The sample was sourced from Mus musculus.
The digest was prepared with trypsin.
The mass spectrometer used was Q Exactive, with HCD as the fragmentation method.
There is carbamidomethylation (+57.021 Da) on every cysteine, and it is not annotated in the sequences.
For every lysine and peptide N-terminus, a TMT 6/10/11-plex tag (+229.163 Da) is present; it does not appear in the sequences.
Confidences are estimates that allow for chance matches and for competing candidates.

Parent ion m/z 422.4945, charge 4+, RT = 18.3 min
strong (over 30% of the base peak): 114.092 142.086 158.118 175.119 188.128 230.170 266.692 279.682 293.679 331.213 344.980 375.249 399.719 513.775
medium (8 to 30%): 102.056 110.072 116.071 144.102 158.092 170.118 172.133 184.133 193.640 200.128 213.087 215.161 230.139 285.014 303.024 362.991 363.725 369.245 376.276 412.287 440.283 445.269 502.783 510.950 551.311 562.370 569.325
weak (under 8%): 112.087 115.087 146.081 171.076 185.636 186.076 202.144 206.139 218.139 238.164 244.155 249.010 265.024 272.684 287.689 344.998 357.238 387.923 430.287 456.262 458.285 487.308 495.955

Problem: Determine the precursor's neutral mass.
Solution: That works out to 1685.949 Da: (m/z − 1.00728) × 4.

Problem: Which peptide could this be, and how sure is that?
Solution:
1. RAEPDLDEKR: 0.99

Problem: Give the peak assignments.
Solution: 102.056 immonium E, 112.087 immonium R-NH3, 158.092 y1-NH3, 175.119 y1, 193.640 b1++, 230.170 intact tag, 266.692 y2++, 293.679 b3++, 331.213 y3++, 399.719 b5++, 440.283 b2-NH3, 445.269 y5++, 456.262 b6++, 502.783 y6++, 513.775 b7++, 551.311 y7++, 569.325 b3-NH3

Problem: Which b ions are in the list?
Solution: b1, b3, b5, b6 and b7.

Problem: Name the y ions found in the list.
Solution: y1, y2, y3, y5, y6 and y7.

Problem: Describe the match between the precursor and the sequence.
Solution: Since the calculated m/z is 422.4939, the error works out to +1.3 ppm.

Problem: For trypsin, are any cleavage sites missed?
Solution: Missed after R1 and K9; count 2.